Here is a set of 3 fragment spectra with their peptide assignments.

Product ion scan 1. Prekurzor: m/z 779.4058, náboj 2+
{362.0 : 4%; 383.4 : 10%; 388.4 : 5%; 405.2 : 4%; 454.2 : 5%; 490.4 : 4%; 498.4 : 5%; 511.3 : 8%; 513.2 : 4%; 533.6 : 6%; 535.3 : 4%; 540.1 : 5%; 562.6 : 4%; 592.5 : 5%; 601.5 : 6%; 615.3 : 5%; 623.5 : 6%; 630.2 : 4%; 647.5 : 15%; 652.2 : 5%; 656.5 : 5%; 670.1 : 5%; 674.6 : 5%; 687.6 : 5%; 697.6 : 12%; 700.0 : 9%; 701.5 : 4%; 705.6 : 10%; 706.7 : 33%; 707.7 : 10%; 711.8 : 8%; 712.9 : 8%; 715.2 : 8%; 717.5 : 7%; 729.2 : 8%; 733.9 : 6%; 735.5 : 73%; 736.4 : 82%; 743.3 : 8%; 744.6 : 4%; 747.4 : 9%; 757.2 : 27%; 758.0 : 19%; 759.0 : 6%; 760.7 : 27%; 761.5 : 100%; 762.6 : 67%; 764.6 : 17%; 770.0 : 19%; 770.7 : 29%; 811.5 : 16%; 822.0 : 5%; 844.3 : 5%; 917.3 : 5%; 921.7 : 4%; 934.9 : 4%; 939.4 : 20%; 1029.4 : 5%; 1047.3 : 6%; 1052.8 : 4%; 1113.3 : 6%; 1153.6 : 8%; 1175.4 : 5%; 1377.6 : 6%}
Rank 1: VFSATLQNWQTTR[Label:13C(6)] - 99%
Precursor mass error: -4.6 ppm | Matched intensity: 18% | Bond coverage: 8 of 12 | Protein match: Exportin-T (Xpot, Q9CRT8) | Location: 431-443
Matched peaks: 383.4 -> y3, 405.2 -> b4, 511.3 -> y4, 601.5 -> b6-H2O, 647.5 -> y11-H2O²⁺, 656.5 -> y11²⁺, 697.6 -> y5, 747.4 -> b7, 770.7 -> precursor-H2O²⁺, 811.5 -> y6, 844.3 -> b8-NH3, 939.4 -> y7, 1153.6 -> y9, 1377.6 -> b12

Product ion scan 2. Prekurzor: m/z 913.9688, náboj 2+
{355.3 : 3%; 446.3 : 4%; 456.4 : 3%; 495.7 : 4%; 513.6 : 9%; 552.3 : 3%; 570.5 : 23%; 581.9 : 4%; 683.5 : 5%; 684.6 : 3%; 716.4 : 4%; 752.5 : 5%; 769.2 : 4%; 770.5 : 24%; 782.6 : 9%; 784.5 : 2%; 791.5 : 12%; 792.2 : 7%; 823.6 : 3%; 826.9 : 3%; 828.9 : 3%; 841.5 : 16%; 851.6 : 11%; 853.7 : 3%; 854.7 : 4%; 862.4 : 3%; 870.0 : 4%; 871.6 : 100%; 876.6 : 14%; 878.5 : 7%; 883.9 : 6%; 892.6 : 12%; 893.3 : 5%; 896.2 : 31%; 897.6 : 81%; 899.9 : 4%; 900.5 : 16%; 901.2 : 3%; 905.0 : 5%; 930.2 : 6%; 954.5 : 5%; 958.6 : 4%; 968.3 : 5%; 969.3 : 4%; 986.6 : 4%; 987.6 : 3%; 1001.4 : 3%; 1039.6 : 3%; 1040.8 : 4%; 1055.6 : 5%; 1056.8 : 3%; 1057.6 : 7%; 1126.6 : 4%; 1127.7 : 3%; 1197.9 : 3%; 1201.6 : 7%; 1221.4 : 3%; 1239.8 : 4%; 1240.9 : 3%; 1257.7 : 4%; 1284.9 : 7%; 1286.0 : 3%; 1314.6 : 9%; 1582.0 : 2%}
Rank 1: NMPSLSAATLASLGGTSSR[Label:13C(6)] - 99%
Precursor mass error: -3.8 ppm | Matched intensity: 32% | Bond coverage: 11 of 18 | Protein match: Leucine-rich repeat flightless-interacting protein 1 (Lrrfip1, Q3UZ39) | Location: 67-85
Matched peaks: 355.3 -> y3, 456.4 -> y4, 513.6 -> y5, 552.3 -> y6-H2O, 570.5 -> y6, 752.5 -> y8-H2O, 770.5 -> y8, 782.6 -> y17-H2O²⁺, 791.5 -> y17²⁺, 823.6 -> y9-H2O, 841.5 -> y9, 905.0 -> precursor-H2O²⁺, 954.5 -> y10, 958.6 -> a10, 986.6 -> b10, 987.6 -> b10 M+1, 1039.6 -> b11-H2O, 1055.6 -> y11, 1056.8 -> y11 M+1, 1057.6 -> b11, 1197.9 -> y13, 1239.8 -> b13-H2O, 1240.9 -> b13-H2O M+1, 1257.7 -> b13, 1284.9 -> y14, 1286.0 -> y14 M+1, 1314.6 -> b14, 1582.0 -> y17

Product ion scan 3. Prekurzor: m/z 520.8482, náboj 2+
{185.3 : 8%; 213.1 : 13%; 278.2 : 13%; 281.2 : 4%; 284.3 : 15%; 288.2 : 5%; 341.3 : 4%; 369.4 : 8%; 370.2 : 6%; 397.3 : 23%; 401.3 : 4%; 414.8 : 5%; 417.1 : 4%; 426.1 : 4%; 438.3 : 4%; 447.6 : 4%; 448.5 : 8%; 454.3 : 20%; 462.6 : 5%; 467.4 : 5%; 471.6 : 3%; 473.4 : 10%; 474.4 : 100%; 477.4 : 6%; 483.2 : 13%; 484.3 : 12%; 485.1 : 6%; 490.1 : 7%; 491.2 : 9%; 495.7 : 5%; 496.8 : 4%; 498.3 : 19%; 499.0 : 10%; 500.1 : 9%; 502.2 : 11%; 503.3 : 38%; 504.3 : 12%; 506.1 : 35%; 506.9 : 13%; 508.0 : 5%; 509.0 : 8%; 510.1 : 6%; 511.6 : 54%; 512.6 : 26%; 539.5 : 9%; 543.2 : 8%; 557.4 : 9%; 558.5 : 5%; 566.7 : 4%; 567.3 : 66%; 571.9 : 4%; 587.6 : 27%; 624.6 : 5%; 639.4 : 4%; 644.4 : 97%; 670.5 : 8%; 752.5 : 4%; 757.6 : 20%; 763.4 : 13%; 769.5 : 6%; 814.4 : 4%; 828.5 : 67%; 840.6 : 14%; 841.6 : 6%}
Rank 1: VIALGLPVPR[Label:13C(6)] - 99%
Precursor mass error: -3.0 ppm | Matched intensity: 58% | Bond coverage: 6 of 9 | Protein match: von Willebrand factor A domain-containing protein 8 (Vwa8, Q8CC88) | Location: 237-246
Matched peaks: 185.3 -> a2, 213.1 -> b2, 278.2 -> y2, 284.3 -> b3, 369.4 -> a4, 397.3 -> b4, 414.8 -> y8²⁺, 454.3 -> b5, 474.4 -> y4, 511.6 -> precursor-H2O²⁺, 539.5 -> a6, 567.3 -> b6, 587.6 -> y5, 644.4 -> y6, 757.6 -> y7, 763.4 -> b8, 828.5 -> y8

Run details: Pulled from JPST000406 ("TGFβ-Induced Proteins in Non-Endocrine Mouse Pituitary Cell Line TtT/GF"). Sample origin: Mus musculus. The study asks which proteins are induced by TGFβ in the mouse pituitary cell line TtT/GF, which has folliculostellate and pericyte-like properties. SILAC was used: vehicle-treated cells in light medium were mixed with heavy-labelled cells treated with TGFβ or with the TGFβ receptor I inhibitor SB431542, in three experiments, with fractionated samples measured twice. Conditions of this sample: strain: TtT/GF; material: cultured cells; silac mix: vehicle (light) and TGFβ (heavy); fraction: fraction 24. Proteins were cut into peptides with trypsin. The instrument was LTQ Orbitrap. MS2 resolution: low (0.5 m/z tolerance).